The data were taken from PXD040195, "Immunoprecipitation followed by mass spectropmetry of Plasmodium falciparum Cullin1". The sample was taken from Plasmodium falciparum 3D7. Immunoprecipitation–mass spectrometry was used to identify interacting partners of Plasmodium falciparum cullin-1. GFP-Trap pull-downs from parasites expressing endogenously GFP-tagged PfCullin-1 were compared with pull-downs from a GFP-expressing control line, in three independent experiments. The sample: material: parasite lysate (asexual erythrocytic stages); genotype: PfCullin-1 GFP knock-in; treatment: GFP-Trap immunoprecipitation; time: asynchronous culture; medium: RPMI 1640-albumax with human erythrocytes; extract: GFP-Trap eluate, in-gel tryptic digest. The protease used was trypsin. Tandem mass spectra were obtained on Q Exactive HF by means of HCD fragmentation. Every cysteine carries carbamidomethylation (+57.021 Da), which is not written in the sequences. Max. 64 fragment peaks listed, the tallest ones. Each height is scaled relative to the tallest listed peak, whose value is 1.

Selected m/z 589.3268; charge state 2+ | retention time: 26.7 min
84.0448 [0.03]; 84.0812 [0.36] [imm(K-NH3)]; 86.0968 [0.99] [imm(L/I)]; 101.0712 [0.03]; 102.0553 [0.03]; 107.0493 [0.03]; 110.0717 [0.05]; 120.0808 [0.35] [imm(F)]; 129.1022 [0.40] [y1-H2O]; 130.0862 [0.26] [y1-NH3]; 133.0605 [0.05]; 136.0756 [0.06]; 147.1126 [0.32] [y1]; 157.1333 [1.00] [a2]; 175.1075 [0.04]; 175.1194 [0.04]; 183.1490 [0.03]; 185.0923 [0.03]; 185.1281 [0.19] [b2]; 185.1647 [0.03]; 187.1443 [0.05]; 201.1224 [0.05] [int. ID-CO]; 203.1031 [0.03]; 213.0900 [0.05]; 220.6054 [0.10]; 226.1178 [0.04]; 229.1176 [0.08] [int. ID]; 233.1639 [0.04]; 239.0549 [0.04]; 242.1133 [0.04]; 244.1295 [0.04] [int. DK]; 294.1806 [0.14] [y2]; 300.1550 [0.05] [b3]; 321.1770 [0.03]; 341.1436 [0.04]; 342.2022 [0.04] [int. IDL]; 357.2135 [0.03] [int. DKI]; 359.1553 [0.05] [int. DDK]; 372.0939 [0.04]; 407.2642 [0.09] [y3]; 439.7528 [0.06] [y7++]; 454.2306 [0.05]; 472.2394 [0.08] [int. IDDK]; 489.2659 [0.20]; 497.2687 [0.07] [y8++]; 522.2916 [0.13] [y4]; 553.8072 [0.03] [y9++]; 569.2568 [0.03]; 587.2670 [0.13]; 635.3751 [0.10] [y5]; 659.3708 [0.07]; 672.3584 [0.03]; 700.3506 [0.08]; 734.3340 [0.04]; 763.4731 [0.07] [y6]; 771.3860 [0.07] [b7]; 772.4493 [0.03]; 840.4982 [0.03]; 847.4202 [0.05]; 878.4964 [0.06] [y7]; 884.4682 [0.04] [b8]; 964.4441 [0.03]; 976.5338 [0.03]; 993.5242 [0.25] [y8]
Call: AIDDKIDLFK
How sure: 0.99
Chemical formula: C54H88N12O17; Theoretical neutral mass: 1176.6390 Da; Mass error: +0.0 ppm; Share of listed intensity explained: 75%; Organism: Plasmodium falciparum; Precursor neutral mass: 1176.639 Da; Order taken from the database: none